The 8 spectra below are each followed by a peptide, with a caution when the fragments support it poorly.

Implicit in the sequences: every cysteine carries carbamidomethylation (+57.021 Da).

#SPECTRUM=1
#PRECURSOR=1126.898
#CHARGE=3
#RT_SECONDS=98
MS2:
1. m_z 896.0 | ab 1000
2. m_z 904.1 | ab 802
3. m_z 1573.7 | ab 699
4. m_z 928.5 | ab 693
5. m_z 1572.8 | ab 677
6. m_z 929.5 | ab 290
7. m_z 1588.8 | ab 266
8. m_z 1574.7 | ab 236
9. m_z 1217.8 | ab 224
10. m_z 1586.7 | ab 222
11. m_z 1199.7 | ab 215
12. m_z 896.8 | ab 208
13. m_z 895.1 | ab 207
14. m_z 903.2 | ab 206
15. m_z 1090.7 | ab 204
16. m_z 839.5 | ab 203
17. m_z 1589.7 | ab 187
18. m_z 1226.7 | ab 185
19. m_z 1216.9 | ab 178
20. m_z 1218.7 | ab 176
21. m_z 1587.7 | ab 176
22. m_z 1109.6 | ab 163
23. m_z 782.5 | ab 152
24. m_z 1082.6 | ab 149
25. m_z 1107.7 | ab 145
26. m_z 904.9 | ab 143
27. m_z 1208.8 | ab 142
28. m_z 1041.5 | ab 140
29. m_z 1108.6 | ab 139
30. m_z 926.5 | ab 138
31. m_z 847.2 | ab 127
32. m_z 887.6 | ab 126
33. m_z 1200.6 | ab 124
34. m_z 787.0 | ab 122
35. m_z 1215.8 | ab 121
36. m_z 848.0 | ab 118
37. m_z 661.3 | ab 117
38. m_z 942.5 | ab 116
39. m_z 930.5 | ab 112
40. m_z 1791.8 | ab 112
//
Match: HHQTYVNNANAALENLP[Oxidation]EFASLPVEELITK [0.15]; else HH[Oxidation]QTYVNNANAALENLPEFASLPVEELITK [0.05]; else H[Oxidation]HQTYVNNANAALENLPEFASLPVEELITK [0.05]; else something unlisted [0.75]
The fragments leave the site open.
Peak labels (best match):
  661.3 b12++
  782.5 b14++
  839.5 b15++
  896.0 b16++
  928.5 y8
  929.5 y8 isotope
  1041.5 y9
  1090.7 b19++
  1199.7 y11
  1200.6 y11 isotope
  1588.8 y14
  1589.7 y14 isotope

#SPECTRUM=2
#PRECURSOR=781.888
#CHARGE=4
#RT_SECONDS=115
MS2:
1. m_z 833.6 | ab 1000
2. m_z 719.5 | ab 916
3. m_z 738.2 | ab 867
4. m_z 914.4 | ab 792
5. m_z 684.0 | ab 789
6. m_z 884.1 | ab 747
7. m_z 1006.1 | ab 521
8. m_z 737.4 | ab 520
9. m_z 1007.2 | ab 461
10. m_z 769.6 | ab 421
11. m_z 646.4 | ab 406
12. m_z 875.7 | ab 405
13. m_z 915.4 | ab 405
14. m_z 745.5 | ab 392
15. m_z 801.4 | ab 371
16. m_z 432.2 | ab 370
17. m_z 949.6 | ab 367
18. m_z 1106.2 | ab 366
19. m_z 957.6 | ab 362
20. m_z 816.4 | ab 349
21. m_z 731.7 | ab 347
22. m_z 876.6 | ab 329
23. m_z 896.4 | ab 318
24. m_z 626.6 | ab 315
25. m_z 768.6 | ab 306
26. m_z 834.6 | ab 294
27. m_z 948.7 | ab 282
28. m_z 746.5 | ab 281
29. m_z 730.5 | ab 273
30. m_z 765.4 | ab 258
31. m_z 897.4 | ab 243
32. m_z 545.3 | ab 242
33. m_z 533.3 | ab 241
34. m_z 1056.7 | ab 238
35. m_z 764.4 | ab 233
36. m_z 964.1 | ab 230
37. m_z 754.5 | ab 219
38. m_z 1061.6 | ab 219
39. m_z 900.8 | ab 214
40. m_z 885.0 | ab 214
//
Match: SETIEQLIAEDETLDAN[Deamidated]ELGEILHAIEK [0.80]; else something unlisted [0.20]
Peak labels:
  684.0 y12++
  719.5 y13++
  730.5 b13++
  801.4 b7
  833.6 y15++
  884.1 y16++
  914.4 b8
  915.4 b8 isotope
  948.7 y17++
  1006.1 y18++
  1061.6 y19-H2O++
  1106.2 y20++

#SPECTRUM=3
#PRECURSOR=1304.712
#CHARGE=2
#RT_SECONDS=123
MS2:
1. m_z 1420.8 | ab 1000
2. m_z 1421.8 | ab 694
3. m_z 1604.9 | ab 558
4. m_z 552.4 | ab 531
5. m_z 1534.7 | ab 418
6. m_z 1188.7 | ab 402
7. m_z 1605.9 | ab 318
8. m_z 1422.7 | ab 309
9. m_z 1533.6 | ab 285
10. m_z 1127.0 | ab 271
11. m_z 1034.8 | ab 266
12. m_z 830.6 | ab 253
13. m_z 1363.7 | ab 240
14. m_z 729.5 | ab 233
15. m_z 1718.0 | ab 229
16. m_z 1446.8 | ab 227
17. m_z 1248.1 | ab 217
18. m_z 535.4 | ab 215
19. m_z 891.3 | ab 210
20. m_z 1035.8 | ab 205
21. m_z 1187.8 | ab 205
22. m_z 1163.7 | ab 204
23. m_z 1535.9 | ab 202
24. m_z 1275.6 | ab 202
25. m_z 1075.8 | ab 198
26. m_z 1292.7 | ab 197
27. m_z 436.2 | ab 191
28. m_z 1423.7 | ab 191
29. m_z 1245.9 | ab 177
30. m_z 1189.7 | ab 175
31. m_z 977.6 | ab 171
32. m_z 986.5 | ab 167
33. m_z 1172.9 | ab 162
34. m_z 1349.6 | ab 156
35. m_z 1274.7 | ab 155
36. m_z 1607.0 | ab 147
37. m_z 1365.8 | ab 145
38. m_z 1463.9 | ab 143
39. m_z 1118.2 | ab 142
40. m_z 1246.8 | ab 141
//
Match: LGANPVPLQ[Deamidated]LAIGAEEGFTGVVDLVK [0.75]; else LGAN[Deamidated]PVPLQLAIGAEEGFTGVVDLVK [0.20]
The fragments leave the site open.
Peak labels (best match):
  436.2 b5-NH3
  535.4 b6-NH3
  552.4 b6
  729.5 y7
  830.6 y8
  977.6 y9
  986.5 b10-H2O
  1034.8 y10
  1035.8 y10 isotope
  1075.8 b11
  1118.2 y22-H2O++
  1163.7 y11
  1188.7 b12
  1189.7 b12 isotope
  1245.9 b13
  1246.8 b13 isotope
  1248.1 y25++
  1274.7 y12-H2O
  1275.6 y12-NH3
  1292.7 y12
  1363.7 y13
  1420.8 y14
  1421.8 y14 isotope
  1604.9 y16
  1605.9 y16 isotope
  1718.0 y17

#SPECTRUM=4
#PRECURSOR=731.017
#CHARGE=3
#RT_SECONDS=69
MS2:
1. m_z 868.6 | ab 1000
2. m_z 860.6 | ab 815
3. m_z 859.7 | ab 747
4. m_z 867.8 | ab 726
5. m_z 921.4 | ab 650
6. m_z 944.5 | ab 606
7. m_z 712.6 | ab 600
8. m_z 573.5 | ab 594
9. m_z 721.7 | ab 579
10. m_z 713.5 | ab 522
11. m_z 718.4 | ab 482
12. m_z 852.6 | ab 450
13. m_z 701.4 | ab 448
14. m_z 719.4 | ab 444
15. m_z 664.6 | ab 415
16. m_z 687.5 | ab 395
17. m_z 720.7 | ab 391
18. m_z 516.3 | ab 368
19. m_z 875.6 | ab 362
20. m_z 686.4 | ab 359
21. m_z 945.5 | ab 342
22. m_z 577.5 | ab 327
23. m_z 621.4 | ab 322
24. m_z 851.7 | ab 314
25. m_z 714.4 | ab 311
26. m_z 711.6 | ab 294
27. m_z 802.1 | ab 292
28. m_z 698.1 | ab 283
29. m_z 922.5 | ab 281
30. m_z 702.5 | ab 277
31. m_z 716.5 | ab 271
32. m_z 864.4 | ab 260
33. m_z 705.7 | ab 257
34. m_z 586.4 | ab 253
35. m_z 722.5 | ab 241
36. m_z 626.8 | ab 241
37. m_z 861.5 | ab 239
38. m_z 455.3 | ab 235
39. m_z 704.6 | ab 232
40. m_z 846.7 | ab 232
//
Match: [Delta:H(2)C(2)]-TGEQFERPVTVGYMYM[Oxidation]LK [0.20]; else [Delta:H(2)C(2)]-TGEQFERPVTVGYM[Oxidation]YMLK [0.15]; else something unlisted [0.65]
The fragments leave the site open.
Peak labels (best match):
  586.4 b10++
  626.8 y15+++ or b11-H2O++
  664.6 b12++
  701.4 y5
  718.4 b6
  802.1 y13++
  864.4 y6
  875.6 y14++
  921.4 y7
  922.5 y7 isotope

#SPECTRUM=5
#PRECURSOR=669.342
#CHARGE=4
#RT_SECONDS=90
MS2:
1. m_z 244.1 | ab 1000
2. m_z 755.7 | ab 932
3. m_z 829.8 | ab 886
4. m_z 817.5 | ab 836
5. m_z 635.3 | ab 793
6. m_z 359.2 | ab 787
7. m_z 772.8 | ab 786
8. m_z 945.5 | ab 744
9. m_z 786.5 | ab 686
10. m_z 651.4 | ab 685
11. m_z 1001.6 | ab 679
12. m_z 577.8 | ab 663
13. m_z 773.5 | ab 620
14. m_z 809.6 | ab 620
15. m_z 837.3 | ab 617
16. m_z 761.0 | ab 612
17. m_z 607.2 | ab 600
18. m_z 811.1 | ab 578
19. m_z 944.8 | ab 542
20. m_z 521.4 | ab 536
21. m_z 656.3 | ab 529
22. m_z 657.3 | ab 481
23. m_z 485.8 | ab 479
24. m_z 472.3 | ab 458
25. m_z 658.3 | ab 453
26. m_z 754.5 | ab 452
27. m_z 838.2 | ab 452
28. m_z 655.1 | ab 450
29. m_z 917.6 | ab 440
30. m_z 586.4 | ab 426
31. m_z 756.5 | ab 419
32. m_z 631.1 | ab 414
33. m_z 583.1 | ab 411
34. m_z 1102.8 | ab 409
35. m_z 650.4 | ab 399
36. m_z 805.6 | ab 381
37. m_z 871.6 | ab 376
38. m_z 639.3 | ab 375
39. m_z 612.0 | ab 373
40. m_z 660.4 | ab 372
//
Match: STLKPEGQQ[Deamidated]ALDQLYSQLSNLDPK [0.45]; else STLKPEGQ[Deamidated]QALDQLYSQLSNLDPK [0.40]; else something unlisted [0.15]
The fragments leave the site open.
Peak labels (best match):
  244.1 y2
  359.2 y3
  472.3 y4
  485.8 b9++
  521.4 b10++
  577.8 b11++
  586.4 y5
  635.3 b12++
  639.3 y11++ or b6-NH3
  656.3 b6
  761.0 y13++
  786.5 y7
  817.5 y14++
  837.3 b15++
  917.6 y16++
  1001.6 y9 or b18++

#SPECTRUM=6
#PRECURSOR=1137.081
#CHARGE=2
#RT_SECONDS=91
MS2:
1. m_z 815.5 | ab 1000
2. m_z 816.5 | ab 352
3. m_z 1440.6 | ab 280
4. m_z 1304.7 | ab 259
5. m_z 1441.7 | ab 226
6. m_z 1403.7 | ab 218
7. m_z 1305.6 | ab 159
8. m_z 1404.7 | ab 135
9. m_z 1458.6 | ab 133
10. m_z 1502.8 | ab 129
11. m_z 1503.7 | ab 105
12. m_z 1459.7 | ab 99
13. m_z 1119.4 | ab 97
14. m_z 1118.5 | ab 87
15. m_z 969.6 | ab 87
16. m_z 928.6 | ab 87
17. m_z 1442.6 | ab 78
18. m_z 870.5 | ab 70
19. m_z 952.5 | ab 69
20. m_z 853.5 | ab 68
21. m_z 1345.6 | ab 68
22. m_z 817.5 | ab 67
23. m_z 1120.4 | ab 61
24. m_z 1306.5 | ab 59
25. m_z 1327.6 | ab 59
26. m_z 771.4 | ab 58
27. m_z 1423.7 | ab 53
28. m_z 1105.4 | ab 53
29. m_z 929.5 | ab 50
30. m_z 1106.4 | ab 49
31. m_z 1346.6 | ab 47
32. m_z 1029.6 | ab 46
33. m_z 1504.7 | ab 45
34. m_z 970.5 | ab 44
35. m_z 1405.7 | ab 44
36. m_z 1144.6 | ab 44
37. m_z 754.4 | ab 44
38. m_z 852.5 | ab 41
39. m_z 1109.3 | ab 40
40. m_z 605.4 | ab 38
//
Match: NSVIDE[Methyl]VVVCDTIPLTDEIK [0.30]; else NSVID[Methyl]EVVVCDTIPLTDEIK [0.05]; else something unlisted [0.65]
The fragments leave the site open.
Peak labels (best match):
  605.4 y5
  754.4 b7-NH3
  771.4 b7
  815.5 y7
  816.5 y7 isotope
  852.5 b8-H2O
  853.5 b8-NH3
  870.5 b8
  928.6 y8
  929.5 y8 isotope
  952.5 b9-NH3
  969.6 b9
  970.5 b9 isotope
  1029.6 y9
  1144.6 y10
  1304.7 y11
  1305.6 y11 isotope
  1327.6 b12-H2O
  1345.6 b12
  1346.6 b12 isotope
  1403.7 y12
  1404.7 y12 isotope
  1440.6 b13-H2O
  1441.7 b13-H2O isotope
  1502.8 y13
  1503.7 y13 isotope

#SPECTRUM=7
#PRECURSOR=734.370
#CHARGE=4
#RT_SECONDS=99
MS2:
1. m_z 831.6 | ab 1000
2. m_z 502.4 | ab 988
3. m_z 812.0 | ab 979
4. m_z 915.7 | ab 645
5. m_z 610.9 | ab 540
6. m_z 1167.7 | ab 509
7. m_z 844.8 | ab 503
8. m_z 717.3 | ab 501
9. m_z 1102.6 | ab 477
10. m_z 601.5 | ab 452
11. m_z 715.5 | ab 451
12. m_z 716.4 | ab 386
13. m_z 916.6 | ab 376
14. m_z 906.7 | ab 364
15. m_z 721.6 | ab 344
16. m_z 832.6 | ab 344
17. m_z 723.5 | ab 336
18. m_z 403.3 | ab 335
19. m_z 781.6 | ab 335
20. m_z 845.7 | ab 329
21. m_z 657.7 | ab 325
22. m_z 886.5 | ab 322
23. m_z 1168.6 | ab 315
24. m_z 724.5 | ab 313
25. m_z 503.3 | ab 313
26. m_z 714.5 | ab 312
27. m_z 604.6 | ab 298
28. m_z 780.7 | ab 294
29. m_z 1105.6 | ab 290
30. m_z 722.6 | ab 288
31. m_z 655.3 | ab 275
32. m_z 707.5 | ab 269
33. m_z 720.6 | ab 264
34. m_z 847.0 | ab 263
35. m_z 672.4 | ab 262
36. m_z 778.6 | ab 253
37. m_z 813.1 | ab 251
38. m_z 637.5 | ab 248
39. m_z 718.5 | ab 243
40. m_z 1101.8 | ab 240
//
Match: FLLANLN[Deamidated]GFNPATDMVKPEEMVVLDR [0.60]; else FLLANLNGFN[Deamidated]PATDMVKPEEMVVLDR [0.20]; else something unlisted [0.20]
The fragments leave the site open.
Peak labels (best match):
  403.3 y3
  502.4 y4
  503.3 y4 isotope
  601.5 y5
  610.9 y16+++
  637.5 b12++
  655.3 b6-NH3
  672.4 b6
  780.7 y13++
  831.6 y14++
  915.7 y16++
  1105.6 b10
  1167.7 b21++

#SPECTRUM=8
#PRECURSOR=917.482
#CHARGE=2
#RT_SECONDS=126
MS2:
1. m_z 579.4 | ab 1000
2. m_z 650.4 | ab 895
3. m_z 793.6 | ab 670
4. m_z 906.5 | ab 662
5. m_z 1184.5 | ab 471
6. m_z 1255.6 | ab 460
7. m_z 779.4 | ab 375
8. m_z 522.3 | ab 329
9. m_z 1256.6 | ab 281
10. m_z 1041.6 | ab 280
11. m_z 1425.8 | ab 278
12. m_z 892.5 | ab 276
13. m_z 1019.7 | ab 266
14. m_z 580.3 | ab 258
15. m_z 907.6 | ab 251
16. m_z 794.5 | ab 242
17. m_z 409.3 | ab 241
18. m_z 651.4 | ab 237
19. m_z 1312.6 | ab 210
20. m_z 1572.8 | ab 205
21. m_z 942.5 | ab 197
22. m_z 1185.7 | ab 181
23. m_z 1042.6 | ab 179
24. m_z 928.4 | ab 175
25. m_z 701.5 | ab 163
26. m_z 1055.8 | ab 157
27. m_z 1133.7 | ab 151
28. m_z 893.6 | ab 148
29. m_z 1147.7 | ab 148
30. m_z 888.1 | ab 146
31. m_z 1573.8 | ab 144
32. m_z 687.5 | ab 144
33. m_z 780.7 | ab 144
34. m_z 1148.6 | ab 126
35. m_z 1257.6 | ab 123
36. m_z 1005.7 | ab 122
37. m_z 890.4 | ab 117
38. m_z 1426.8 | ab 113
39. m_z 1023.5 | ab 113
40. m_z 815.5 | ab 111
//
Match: DLSEELQILE[Methyl]AGLFSR [0.90]
Modifications: methylation on E10
Share of listed intensity explained: 80%
Peak labels:
  409.3 y3
  522.3 y4
  579.4 y5
  580.3 y5 isotope
  650.4 y6
  651.4 y6 isotope
  687.5 b6
  793.6 y7
  794.5 y7 isotope
  815.5 b7
  906.5 y8
  907.6 y8 isotope
  928.4 b8
  1019.7 y9
  1023.5 b9-H2O
  1041.6 b9
  1042.6 b9 isotope
  1147.7 y10
  1148.6 y10 isotope
  1184.5 b10
  1185.7 b10 isotope
  1255.6 b11
  1256.6 b11 isotope
  1312.6 b12
  1425.8 b13
  1426.8 b13 isotope
  1572.8 b14
  1573.8 b14 isotope

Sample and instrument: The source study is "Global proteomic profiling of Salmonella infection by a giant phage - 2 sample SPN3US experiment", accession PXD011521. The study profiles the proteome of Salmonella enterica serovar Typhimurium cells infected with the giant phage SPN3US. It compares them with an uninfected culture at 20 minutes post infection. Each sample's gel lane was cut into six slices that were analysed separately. Digest: trypsin. Data acquired on LTQ Orbitrap Velos. Fragments were measured at unit resolution, so match them within 0.5 m/z.